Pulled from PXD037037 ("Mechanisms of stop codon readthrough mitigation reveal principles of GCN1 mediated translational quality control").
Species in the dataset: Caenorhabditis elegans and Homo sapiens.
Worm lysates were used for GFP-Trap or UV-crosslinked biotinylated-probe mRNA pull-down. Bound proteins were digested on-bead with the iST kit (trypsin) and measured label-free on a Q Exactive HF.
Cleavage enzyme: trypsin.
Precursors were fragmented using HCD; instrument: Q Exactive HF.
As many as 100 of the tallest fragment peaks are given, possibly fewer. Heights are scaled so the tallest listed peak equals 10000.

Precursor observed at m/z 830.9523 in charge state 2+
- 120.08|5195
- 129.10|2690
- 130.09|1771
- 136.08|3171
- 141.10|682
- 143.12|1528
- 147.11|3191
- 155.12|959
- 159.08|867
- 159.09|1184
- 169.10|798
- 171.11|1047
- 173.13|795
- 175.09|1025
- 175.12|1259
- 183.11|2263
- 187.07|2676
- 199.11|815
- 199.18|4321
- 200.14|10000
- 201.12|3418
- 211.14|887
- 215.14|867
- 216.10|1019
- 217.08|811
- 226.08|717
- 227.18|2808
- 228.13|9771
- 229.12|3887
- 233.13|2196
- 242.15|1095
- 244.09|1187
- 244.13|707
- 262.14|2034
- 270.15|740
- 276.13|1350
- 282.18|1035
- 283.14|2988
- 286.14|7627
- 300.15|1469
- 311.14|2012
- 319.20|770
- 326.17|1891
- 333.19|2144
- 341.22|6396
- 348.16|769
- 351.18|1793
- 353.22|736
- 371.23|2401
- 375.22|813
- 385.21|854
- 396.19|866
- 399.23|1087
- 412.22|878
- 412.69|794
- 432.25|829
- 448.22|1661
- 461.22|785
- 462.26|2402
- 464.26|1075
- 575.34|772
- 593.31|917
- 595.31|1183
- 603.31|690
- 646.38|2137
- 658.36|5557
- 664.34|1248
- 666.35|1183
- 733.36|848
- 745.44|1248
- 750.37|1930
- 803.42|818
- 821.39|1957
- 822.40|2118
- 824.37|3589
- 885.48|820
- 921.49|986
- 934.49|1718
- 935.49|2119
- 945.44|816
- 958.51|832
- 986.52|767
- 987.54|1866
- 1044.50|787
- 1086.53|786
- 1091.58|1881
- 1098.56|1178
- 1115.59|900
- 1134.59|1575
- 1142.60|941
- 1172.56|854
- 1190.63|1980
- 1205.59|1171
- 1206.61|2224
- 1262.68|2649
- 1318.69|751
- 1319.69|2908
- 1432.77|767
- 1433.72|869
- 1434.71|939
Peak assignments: 286.14 b3, 120.08 Imm-F, 229.12 b2, 201.12 a2, 147.11 y1, 129.10 y1-H2O, 1262.68 y11, 462.26 y4, 371.23 a4, 646.38 y6, 262.14 y2, 987.54 y9, 130.09 y1-NH3, 300.15 EGI internal, 745.44 y7, 1098.56 y10-NH3, 399.23 b4, 1115.59 y10, 375.22 y3, 575.34 y5, 1432.77 y13, 244.13 y2-H2O
Possible peptides:
  VEGIFQNQVALSIDK (prob. 99%)
Mods: none
Molecular formula: C74H121N19O24
Precursor error: +4.1 ppm
Explained intensity: 27%
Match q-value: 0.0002
Protein: TEP1-F (tep-1, Q7YTU0)
Position in protein: 584-598
Species: Caenorhabditis elegans
Measured neutral mass: 1659.890 Da
Residues the ladder does not order: V1-E2, N7-Q8
Likely interfering peptide: NVHLEAC[Carbamidomethyl]PYSSVM[Oxidation]TGAVPLDWK, 3+, precursor 830.73. Ions: 333.19 y2, 351.18 b3, 464.26 b4, 593.31 b5, 658.36 y5, 664.34 b6, 824.37 b7